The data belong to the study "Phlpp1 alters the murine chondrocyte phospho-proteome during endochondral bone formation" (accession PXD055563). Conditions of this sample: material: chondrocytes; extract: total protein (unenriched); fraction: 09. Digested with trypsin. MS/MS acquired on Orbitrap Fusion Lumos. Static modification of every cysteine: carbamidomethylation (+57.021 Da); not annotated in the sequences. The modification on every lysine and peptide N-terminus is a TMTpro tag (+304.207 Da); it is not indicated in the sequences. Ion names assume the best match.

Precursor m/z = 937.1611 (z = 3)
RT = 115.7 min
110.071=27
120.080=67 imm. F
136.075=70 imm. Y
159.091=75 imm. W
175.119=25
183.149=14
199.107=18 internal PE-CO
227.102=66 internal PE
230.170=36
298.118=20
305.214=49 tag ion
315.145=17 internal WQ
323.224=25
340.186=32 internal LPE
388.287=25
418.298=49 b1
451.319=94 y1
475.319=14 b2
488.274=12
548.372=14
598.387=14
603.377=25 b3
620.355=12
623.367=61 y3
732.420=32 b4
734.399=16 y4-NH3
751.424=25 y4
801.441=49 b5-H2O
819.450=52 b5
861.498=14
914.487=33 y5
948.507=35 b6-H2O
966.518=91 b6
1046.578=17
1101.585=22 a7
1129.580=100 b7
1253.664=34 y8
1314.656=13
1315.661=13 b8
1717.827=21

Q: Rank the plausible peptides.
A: LGQESFYWQLPEIYQGDK (confidence 99%)

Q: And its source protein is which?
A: Basement membrane-specific heparan sulfate proteoglycan core protein (Hspg2, Q05793), residues 1390 to 1407.

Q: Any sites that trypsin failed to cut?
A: Count: 0.

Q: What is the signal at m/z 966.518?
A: For m/z 966.518, the assignment is b6: the first 6 residues (LGQESF), charge 1+.

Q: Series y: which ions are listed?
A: y1, y3, y4, y5 and y8.